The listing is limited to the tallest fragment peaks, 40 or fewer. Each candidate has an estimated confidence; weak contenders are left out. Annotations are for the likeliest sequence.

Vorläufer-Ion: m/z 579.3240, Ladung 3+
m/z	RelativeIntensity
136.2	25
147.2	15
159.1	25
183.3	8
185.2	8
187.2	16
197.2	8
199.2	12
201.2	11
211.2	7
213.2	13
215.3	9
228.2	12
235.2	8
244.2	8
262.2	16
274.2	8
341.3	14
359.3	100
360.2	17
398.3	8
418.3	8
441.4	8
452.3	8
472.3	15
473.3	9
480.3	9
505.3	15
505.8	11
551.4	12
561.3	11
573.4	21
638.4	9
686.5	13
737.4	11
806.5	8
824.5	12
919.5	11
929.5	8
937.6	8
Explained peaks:
147.2: y1 +K
262.2: y2 +D
359.3: y3 +P
472.3: y4 +L
573.4: y5 +T
686.5: y6 +I
159.1: b2 +SA
274.2: b3 +D
638.4: b6 +LNH
737.4: b7 +V
824.5: b8 +S
937.6: b9 +L
244.2: y2-H2O
341.3: y3-H2O
806.5: b8-H2O
919.5: b9-H2O
360.2: y3 13C
Suggested sequence: SADLNHVSLLITLPDK
Est. probability: 99%
Modified residues: none | Elemental formula: C77H130N20O25 | Theoretical neutral mass: 1734.9516 Da | Precursor mass error: -0.8 ppm | Explained intensity: 56% | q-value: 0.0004 | Source protein: Apolipophorins (LOC408961, A0A7M7SQ18) | Protein's organism: Apis mellifera | Observed mass: 1734.950 Da | Cleavage: one end was not made by the enzyme

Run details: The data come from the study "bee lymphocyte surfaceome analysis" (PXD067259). Derived from Apis mellifera. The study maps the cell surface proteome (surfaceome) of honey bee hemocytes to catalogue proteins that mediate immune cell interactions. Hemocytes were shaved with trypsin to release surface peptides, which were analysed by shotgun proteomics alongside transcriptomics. Recorded for this sample: material: hemocytes; extract: cell-surface tryptic shaving peptides. Digest: trypsin. The fragmentation method was HCD, and the measurements were made on Orbitrap Exploris 240. MS2 resolution: low (0.5 m/z tolerance).